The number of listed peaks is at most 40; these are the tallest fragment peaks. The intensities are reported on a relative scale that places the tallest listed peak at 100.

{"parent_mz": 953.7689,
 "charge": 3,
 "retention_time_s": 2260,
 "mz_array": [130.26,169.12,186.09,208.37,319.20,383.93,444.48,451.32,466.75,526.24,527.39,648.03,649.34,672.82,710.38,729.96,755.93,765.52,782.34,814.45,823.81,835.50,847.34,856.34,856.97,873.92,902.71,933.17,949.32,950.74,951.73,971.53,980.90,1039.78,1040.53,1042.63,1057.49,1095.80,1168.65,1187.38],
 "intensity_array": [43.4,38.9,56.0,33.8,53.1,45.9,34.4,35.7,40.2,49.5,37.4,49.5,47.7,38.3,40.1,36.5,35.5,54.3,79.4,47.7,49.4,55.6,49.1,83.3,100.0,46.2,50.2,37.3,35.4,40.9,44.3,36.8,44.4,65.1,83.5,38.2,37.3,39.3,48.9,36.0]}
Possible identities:
1) GKPDGAAGGAPAPTPDMQAEGM[Oxidation]ADTSAATAK selected as M+1, probability 0.85
Mods: oxidation on M22
Elemental formula: C116H188N34O46S2
Monoisotopic mass: 2857.2858 Da
Share of listed intensity explained: 27%
From protein: Pyruvate dehydrogenase E1 component subunit beta (pdhB, A0A2N9AQK6)
Protein positions: 94-124
Taxon: Methylorubrum extorquens
Neutral mass: 2858.285 Da (M+1 peak)
Residues the ladder does not order: G1-K2, P3-A6, A7-A10, P11-T14, P15-A19, E20-M22, A23-D24, T25-A28, T29-K31
Assignments: {"b2-NH3": 169.12, "b2": 186.09, "y3": 319.20, "b6": 526.24, "y7": 649.34, "b10": 782.34, "y9": 835.50, "y17(2+)": 856.34, "y12": 1168.65}

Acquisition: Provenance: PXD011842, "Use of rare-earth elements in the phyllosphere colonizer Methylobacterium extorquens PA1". The sample analysed here came from Methylorubrum extorquens PA1. Sample details: strain: PA1; material: bacterial cells; setting: in planta (Arabidopsis thaliana phyllosphere). Protein cleavage by trypsin. MS2 spectra: HCD, acquired on Orbitrap Fusion. Fragment tolerance: 0.5 m/z.